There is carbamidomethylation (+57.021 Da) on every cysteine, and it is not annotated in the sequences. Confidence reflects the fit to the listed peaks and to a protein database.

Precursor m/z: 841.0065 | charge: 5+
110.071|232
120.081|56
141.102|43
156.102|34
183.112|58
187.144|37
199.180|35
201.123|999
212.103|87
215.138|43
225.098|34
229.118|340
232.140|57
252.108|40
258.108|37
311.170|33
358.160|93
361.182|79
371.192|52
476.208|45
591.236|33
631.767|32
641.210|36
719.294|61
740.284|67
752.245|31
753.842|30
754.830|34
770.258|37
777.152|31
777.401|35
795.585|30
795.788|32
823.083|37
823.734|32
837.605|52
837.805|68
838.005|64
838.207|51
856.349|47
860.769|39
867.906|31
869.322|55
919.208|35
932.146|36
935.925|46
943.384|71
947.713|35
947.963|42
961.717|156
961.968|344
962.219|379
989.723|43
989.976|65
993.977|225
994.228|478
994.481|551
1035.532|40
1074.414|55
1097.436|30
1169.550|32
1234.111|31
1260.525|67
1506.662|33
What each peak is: 201.12 (a2); 229.12 (b2); 110.07 (imm(H)); 358.16 (b3); 212.10 (internal PN); 361.18 (y3); 943.38 (y8); 837.81 (parent-NH3⁵⁺+i); 1260.53 (y11); 838.01 (parent-NH3⁵⁺+2i); 719.29 (y6); 232.14 (y2); 120.08 (imm(F)); 1074.41 (y9); 371.19 (internal IQE); 837.61 (parent-NH3⁵⁺); 838.21 (parent-NH3⁵⁺+3i); 856.35 (y7); 935.93 (y16²⁺); 476.21 (y4); 215.14 (internal TL); 252.11 (internal HN); 1035.53 (y27³⁺); 860.77 (y22³⁺); 187.14 (internal TL-CO); 258.11 (internal QE); 932.15 (y24³⁺); 754.83 (b14²⁺); 225.10 (internal SH); 311.17 (internal VPN); 1506.66 (y13); 591.24 (y5); 867.91 (b16²⁺); 1234.11 (y21²⁺); 1097.44 (b10); 753.84 (y13²⁺)
Candidates:
1. DLEGDEDSHVPNVTLLIQELIHNLFVSVMSHQDDEGR, high
Mods: none
Formula: C180H282N50O64S
Calculated monoisotopic mass: 4200.0070 Da
Precursor error: -2.6 ppm
Matched intensity: 51%
Organism: Homo sapiens
Order taken from the database: D1-L2, G4-V10, P11-V13, I17-I21, H22-L24, F25-V26, S27-V28, G36-R37

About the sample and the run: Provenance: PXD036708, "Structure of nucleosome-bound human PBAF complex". Sample species: Homo sapiens. Sample conditions: strain: Expi293F; material: purified recombinant PBAF complex bound to acetylated nucleosome; treatment: DSS cross-linking with ADP-BeF3. Proteins were cut into peptides with trypsin. Which instrument and fragmentation? Q Exactive and HCD.